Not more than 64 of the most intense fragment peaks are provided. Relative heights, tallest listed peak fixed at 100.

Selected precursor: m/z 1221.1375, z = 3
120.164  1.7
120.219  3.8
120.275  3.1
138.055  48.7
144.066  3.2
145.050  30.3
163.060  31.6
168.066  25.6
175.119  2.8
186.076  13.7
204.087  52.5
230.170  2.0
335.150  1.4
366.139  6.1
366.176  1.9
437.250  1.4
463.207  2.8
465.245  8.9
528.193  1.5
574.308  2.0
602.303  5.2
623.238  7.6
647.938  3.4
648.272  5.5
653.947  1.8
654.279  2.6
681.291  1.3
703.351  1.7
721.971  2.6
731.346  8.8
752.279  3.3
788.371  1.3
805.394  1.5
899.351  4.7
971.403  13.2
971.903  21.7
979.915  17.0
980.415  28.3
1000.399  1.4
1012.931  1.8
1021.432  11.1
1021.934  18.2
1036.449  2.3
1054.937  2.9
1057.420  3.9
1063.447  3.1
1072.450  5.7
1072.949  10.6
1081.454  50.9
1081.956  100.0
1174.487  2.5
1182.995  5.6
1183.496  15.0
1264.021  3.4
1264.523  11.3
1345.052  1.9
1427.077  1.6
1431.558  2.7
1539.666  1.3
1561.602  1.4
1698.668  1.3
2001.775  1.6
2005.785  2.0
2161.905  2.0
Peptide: [TMTpro]-C[Carbamidomethyl]HEGN[Glycan:HexNAc2Hex8]GTFEC[Carbamidomethyl]GAC[Carbamidomethyl]R (very likely)
Modified residues: a TMTpro tag on the N-terminus, carbamidomethylation on C1, an N-glycan of composition HexNAc2Hex8 on N5, carbamidomethylation on C10 and carbamidomethylation on C13 | Molecular formula: C135[13C]7H226N26[15N]2O77S3 | Calculated mass: 3660.3967 Da | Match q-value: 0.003 | Protein: Integrin beta-1 (ITGB1, P05556) | Position in protein: 477-490 | Measured neutral mass: 3660.391 Da | Order not fixed by the main ion series: G11-A12
Peak assignments:
y1: 175.119
y2: 335.150
y4: 463.207
y5: 623.238
y6: 752.279
y7: 899.351
y8: 1000.399
y9: 1057.420
b1: 465.245
b2: 602.303
b3: 731.346
b3^2+: 366.176
b4: 788.371
a1: 437.250
a2: 574.308
a3: 703.351
ox HexNAc fragment: 138.055
ox HexNAc fragment: 144.066
ox HexNAc-2H2O: 168.066
ox HexNAc-H2O: 186.076
ox HexNAc: 204.087
ox HexHexNAc: 366.139
ox Hex2HexNAc: 528.193
Y0^2+: 979.915
Y1^2+: 1081.454
Y2^2+: 1182.995
Y3^2+: 1264.021
Y4^2+: 1345.052
Y1: 2161.905
Y0^2+ 13C: 980.415
Y1^2+ 13C: 1081.956
Y2^2+ 13C: 1183.496

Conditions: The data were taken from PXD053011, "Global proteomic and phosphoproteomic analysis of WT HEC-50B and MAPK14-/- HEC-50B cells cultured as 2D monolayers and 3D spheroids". Sample organism: Homo sapiens. The study asks how 3D spheroid culture, which mimics malignant peritoneal effusion, changes the proteome and phosphoproteome of high grade endometrial carcinoma cells, and whether the kinase MAPK14 (p38a) is needed for these changes. Wild type and MAPK14 knockout HEC-50B cells were grown as 2D monolayers or 3D spheroids for 12 days in biological triplicate, then TMTpro 16plex labelled and pooled. These runs are the phosphopeptide-enriched fractions of the pooled plex. Recorded for this sample: strain: HEC-50B; material: cells; time: 12 days culture; extract: phosphopeptides (Fe-NTA enrichment); mixed conditions: wild type and MAPK14 knockout, 2D monolayer and 3D spheroid; fraction: 4. Peptides were generated by digestion with trypsin. Tandem mass spectra were obtained on Orbitrap Exploris 480 by means of HCD fragmentation.